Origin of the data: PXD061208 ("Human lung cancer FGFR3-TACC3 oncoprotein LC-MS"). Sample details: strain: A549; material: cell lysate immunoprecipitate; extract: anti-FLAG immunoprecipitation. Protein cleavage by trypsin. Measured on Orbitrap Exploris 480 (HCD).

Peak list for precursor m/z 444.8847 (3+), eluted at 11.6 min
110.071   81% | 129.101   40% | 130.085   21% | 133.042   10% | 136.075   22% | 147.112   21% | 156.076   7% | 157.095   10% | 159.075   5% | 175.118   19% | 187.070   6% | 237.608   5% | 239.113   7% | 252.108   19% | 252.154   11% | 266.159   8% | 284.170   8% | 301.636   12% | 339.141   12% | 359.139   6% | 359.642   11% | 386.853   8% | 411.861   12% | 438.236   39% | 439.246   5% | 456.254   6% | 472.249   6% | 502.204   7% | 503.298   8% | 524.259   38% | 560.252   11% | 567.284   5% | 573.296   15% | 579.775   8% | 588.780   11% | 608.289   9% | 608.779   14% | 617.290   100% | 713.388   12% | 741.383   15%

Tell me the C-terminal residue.
R = arginine.

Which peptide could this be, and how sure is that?
VGEGDKEDATRR (prob. 99%)

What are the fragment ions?
y1 at 175.118, y4 at 503.298, y4^2 at 252.154, y7^2 at 438.236, y9^2 at 524.259, y10^2 at 588.780, y11^2 at 617.290, y11^3 at 411.861, b2 at 157.095, b11^2 at 579.775, y11-H2O^2 at 608.289, y11-NH3^2 at 608.779, a2 at 129.101, int(GE-CO) at 159.075, int(GE) at 187.070